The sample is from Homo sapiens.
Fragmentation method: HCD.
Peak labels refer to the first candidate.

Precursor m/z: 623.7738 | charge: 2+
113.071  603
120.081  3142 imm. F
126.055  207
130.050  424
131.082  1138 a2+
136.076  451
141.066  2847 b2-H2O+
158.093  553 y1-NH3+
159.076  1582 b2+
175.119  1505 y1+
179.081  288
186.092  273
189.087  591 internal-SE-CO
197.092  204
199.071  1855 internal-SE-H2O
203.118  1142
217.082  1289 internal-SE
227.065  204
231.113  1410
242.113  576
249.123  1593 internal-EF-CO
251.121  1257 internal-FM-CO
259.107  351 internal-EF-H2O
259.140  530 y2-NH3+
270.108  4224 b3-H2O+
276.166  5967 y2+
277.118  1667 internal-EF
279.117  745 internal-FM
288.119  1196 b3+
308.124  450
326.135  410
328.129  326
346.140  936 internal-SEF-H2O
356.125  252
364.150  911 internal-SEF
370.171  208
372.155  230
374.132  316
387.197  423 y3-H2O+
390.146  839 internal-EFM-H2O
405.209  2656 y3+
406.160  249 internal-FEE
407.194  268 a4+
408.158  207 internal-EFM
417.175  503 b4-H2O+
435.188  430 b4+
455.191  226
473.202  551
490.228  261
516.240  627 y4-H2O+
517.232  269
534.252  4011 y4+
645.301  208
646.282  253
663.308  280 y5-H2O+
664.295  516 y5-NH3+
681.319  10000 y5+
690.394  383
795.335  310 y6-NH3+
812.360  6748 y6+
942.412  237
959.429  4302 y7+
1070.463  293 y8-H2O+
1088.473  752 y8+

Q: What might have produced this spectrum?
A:
  ASEFMFEETR - secure